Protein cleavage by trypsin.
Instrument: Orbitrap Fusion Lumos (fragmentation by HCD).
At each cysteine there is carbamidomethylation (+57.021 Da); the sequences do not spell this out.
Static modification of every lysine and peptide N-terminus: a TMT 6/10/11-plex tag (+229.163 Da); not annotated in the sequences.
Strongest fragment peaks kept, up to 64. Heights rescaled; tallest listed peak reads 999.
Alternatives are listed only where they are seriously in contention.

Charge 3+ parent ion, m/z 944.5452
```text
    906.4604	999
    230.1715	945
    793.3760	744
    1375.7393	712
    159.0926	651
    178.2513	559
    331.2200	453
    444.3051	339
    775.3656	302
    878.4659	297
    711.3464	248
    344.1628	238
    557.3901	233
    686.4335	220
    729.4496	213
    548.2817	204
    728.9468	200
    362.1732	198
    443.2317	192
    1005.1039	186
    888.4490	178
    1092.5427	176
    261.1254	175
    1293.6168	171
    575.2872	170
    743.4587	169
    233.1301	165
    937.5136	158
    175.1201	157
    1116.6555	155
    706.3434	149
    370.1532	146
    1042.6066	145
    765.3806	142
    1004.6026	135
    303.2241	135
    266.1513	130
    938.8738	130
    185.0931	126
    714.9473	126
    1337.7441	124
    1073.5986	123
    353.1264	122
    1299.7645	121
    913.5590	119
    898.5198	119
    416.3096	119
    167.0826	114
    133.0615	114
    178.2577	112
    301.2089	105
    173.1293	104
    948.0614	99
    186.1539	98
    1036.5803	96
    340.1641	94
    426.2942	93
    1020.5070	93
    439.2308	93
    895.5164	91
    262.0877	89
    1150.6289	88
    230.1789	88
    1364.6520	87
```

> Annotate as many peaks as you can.
175.1201  y1
230.1715  intact tag
303.2241  a1
331.2200  b1
340.1641  internal-PQN
416.3096  a2
426.2942  b2-H2O
439.2308  internal-PQNV
444.3051  b2
548.2817  y5
557.3901  b3
686.4335  b4
711.3464  y6
728.9468  b10++
729.4496  b10++ isotope
743.4587  b5
895.5164  y14++
898.5198  b13++
913.5590  b7
937.5136  y8
938.8738  prec-NH3+++
948.0614  b14++
1004.6026  b15++
1005.1039  b15++ isotope
1036.5803  y9
1042.6066  b8
1073.5986  y18++
1150.6289  y10
1375.7393  y12

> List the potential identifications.
#1 TLLEGGLEGKPQNVLIYATSNR (0.99)

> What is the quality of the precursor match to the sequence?
theoretical_mz=944.5392; error=+6.3 ppm.